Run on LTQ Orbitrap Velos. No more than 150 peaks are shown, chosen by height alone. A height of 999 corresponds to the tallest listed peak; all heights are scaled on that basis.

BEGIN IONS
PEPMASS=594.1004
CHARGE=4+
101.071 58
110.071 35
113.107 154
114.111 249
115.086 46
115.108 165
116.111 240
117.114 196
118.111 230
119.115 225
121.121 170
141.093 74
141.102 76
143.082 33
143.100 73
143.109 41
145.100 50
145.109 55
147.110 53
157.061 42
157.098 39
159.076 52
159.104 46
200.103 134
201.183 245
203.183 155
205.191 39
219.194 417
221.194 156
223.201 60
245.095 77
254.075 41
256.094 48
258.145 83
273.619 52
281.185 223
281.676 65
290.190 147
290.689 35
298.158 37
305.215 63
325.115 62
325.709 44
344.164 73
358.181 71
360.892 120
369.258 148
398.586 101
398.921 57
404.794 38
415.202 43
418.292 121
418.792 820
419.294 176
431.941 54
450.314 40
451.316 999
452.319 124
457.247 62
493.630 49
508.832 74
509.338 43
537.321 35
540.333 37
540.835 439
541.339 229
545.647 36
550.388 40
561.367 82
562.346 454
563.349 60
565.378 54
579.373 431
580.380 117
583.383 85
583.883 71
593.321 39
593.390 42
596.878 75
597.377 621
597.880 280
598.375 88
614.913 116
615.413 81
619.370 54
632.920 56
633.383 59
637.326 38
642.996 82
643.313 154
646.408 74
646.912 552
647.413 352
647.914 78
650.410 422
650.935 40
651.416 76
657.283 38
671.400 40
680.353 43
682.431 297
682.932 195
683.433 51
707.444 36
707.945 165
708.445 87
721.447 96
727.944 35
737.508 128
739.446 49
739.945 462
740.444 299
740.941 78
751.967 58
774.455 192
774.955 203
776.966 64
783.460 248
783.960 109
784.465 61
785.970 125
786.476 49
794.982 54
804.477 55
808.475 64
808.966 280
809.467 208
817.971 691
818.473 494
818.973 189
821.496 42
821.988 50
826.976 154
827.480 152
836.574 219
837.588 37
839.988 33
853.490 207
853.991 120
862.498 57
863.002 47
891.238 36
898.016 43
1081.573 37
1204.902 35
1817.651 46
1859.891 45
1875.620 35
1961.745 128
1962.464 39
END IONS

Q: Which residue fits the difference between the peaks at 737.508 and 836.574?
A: Spacing 99.066 -> valine (V), residue mass 99.068.

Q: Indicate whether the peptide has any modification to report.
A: Yes, the peptide bears an iTRAQ 8-plex tag on the N-terminus, an iTRAQ 8-plex tag on K1, oxidation on M4 and an iTRAQ 8-plex tag on K14.

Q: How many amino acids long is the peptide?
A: The peptide is 14 residues long.

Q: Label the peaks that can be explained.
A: y1 +K(+304.21) at 451.316, y2 +Q at 579.373, y2++ at 290.190, y3 +A at 650.410, y3++ at 325.709, y4 +A at 721.447, y5 +S at 808.475, y8 +ADS at 1081.573, b1 +(+304.21)-K(+304.21) at 737.508, b1++ at 369.258, b2 +V at 836.574, b2++ at 418.792, b4++ +PM(+15.99) at 540.835, b5++ +L at 597.377, b6++ +V at 646.912, b7++ +A at 682.431, b8++ +D at 739.945, b9++ +S at 783.460, b10++ +S at 826.976, b11++ +A at 862.498, b12++ +A at 898.016, y2-H2O at 561.367, y2-NH3 at 562.346, y2-NH3++ at 281.676, y3-NH3 at 633.383, b9-H2O++ at 774.455, b10-H2O++ at 817.971, b11-H2O++ at 853.490, internal AA-CO at 115.086, internal AA at 143.082, internal SA at 159.076, internal AQ at 200.103, internal PM(+15.99) at 245.095, internal VPM(+15.99) at 344.164, internal PM(+15.99)L at 358.181, internal VPM(+15.99)L at 457.247, internal PM(+15.99)LVAD at 643.313, immonium Q at 101.071, cleaved tag at 305.215, tag reporter at 113.107, tag reporter at 114.111, tag reporter at 115.108, tag reporter at 116.111, tag reporter at 117.114, tag reporter at 118.111, tag reporter at 119.115, tag reporter at 121.121, y2++ iso1 at 290.689, b2++ iso1 at 419.294, y1 iso1 at 452.319, b4++ iso1 at 541.339, y2-NH3 iso1 at 563.349, y2 iso1 at 580.380, b5++ iso1 at 597.880, b5++ iso2 at 598.375, b6++ iso1 at 647.413, b6++ iso2 at 647.914, y3 iso1 at 651.416, b7++ iso1 at 682.932, b7++ iso2 at 683.433, b8++ iso1 at 740.444, b8++ iso2 at 740.941, b9-H2O++ iso1 at 774.955, b9++ iso1 at 783.960, b9++ iso2 at 784.465, b10-H2O++ iso1 at 818.473, b10-H2O++ iso2 at 818.973, b10++ iso1 at 827.480, b2 iso1 at 837.588, b11-H2O++ iso1 at 853.991, b11++ iso1 at 863.002

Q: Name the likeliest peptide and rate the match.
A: {"(+304.21)-K(+304.21)VPM(+15.99)LVADSSAAQK(+304.21)": "very likely", "(+304.21)-K(+304.21)VP(+15.99)MLVADSSAAQK(+304.21)": "long shot"}

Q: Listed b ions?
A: b1, b2, b4, b5, b6, b7, b8, b9, b10, b11 and b12.

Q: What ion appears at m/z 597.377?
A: m/z 597.377 is assigned as b5++, that is, the first 5 residues (KVPML), charge 2+.

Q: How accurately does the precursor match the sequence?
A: The calculated m/z is 594.1039, so the error is -5.9 ppm.

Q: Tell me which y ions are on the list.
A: y1, y2, y3, y4, y5 and y8.